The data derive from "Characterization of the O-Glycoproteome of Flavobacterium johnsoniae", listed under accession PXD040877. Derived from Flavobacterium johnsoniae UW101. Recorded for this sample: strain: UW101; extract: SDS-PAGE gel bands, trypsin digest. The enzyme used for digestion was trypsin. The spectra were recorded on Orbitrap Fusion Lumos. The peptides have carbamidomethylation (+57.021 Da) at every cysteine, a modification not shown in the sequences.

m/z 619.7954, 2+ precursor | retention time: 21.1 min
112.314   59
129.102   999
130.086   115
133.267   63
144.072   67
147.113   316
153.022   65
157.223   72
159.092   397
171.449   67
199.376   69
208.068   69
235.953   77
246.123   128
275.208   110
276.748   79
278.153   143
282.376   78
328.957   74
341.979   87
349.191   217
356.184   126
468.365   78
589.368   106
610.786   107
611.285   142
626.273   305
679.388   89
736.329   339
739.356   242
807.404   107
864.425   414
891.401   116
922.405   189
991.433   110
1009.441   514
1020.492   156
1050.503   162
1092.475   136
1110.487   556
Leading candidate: KTSWGTNDAMK [99%]
PTMs: none
Formula: C52H83N15O18S
Share of listed intensity explained: 58%
Protein's organism: Flavobacterium johnsoniae
Observed mass: 1237.576 Da
Peak identities:
129.10  y1-H2O
1110.49  y10
1009.44  y9
159.09  imm W
736.33  y7
147.11  y1
349.19  y3
922.41  y8
278.15  y2
611.29  p-NH3^2
1092.48  b10
130.09  y1-NH3
991.43  y9-H2O
610.79  p-H2O^2